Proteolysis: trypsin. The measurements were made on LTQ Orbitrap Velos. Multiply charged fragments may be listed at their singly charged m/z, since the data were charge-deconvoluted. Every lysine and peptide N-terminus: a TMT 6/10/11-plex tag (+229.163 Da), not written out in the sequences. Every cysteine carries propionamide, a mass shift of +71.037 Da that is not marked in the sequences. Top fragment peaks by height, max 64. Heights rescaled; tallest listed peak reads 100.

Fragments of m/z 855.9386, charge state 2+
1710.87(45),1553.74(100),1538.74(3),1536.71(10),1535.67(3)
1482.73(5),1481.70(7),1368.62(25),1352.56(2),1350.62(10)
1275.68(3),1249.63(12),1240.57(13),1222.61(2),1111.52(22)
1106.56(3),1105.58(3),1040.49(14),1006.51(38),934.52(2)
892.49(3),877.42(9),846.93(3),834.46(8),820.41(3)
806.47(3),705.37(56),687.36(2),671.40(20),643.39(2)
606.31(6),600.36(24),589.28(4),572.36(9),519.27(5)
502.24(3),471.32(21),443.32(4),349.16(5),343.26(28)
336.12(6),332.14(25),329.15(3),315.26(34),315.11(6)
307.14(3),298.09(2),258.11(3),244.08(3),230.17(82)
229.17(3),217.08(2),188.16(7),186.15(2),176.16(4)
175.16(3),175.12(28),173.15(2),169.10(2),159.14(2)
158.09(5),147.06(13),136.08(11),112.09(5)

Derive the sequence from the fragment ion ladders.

The precursor is at m/z 855.9386, its charge is 2+, and its neutral mass is 1709.863 Da.

y series (read from the C-terminus; start 19.018, water plus a proton):
y1 175.12: +156.10 = R
y2 349.16: +174.04 = C(+71.04)
y4 519.27: +170.11 = tentatively A + V, or G + L/I, order unknown
y5 606.31: +87.04 = S
y6 705.37: +99.06 = V
y7 820.41: +115.04 = D
y8 877.42: +57.01 = G
y9 1040.49: +163.07 = Y
y10 1111.52: +71.03 = A
y11 1240.57: +129.05 = E
y12 1368.62: +128.05 = Q
Going from the last y ion to the whole peptide (MH+): 342.25 = L/I with the terminal +229.16

b series, N-terminal end first, starting from the mass of a proton (1.007):
b1 343.26: +342.25 = L/I with the terminal +229.16
b2 471.32: +128.06 = Q
b3 600.36: +129.04 = E
b4 671.40: +71.04 = A
b5 834.46: +163.06 = Y
b7 1006.51: +172.05 = tentatively D + G, order unknown
b8 1105.58: +99.07 = V
b10 1249.63: +144.05 = tentatively G + S, order unknown
From the last b ion to the whole peptide (MH+ - H2O): 443.23 = an unassigned stretch

Joining the ladders at b 1249.63 and y 519.27: 57.02 = G
Joining the ladders at b 1249.63 and y 349.16: 113.09 = L/I

So the match is IQEAYGDVSGLCR, and its mass works out to 1709.861 Da. Telling L from I takes more than these masses.

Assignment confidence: 99%
Peak annotations:
y1 +R 175.12
y2 +C 349.16
y4 +GL 519.27
y5 +S 606.31
y6 +V 705.37
y7 +D 820.41
y8 +G 877.42
y9 +Y 1040.49
y10 +A 1111.52
y11 +E 1240.57
y12 +Q 1368.62
b1 +I 343.26
b2 +Q 471.32
b3 +E 600.36
b4 +A 671.40
b5 +Y 834.46
b7 +GD 1006.51
b8 +V 1105.58
b10 +SG 1249.63
y1-NH3 158.09
y2-NH3 332.14
y4-NH3 502.24
y5-NH3 589.28
y6-H2O 687.36
y12-H2O 1350.62
a1 315.26
a2 443.32
a3 572.36
precursor-H2O²⁺ 846.93
precursor 1710.87
internal QE 258.11
internal QEA 329.15
internal YGD 336.12
R-NH3 immonium 112.09
Y immonium 136.08
tag ion 230.17